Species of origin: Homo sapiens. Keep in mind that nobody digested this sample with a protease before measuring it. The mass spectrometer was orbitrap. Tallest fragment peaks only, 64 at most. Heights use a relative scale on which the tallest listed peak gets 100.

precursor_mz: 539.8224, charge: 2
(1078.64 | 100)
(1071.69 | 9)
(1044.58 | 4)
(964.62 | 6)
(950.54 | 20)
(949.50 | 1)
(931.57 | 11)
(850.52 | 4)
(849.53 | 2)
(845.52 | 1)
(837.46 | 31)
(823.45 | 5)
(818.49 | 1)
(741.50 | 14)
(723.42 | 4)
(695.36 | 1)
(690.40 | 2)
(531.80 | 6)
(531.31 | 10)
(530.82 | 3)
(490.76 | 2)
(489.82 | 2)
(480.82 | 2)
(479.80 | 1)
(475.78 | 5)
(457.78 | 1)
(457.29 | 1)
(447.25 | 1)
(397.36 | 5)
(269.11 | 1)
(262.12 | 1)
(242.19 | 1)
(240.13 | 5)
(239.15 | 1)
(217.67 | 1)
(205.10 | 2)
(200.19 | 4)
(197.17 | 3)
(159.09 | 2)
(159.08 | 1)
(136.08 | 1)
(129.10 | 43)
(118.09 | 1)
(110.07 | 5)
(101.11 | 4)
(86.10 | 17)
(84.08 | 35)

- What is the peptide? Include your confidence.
    KLNSKRVSF (very strong)

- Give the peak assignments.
  m/z 84.08: imm. K-NH3
m/z 86.10: imm. L/I
m/z 101.11: a1
m/z 242.19: b2
m/z 457.29: b8 2+
m/z 475.78: y8 2+
m/z 530.82: p-H2O 2+
m/z 531.31: p-NH3 2+
m/z 723.42: y6
m/z 837.46: y7
m/z 950.54: y8
m/z 1078.64: p

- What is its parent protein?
  Outer kinetochore KNL1 complex subunit KNL1 (KNL1, Q8NG31), residues 1441 to 1449.

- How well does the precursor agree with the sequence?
  Computed m/z 539.8220, giving +0.7 ppm error.

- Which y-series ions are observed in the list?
  y6, y7 and y8.